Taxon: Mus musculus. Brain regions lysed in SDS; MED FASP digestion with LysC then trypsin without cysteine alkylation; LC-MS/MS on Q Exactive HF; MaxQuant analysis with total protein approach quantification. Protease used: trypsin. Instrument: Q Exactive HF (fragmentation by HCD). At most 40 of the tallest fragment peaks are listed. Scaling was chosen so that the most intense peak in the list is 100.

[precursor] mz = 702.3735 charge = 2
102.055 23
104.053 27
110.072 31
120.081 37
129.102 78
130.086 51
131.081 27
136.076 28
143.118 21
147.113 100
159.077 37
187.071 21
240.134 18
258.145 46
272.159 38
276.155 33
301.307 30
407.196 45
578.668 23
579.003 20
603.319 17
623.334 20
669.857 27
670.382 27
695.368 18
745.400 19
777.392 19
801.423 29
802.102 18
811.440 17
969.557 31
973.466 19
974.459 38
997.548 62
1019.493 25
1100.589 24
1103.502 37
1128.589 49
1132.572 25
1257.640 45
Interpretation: SALLERMPVMEK
Match confidence: confident
Chemical formula: C60H106N16O18S2
Calculated mass: 1402.7312 Da
Bond coverage: 8 of 11
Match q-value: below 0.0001
From protein: AP-1 complex subunit gamma-1 (Ap1g1, P22892)
Taxon: Mus musculus
Order not fixed by the main ion series: S1-A2, E5-R6, P8-V9
Peak identities: 102.055: E immonium; 104.053: M immonium; 129.102: y1-18; 130.086: y1-17; 131.081: a2; 147.113: y1; 159.077: b2; 258.145: y2-18; 272.159: b3; 276.155: y2; 407.196: y3; 603.319: y5; 623.334: y10^2; 670.382: b6; 801.423: b7; 969.557: a9; 997.548: b9; 1019.493: y8; 1100.589: a10; 1128.589: b10; 1132.572: y9; 1257.640: b11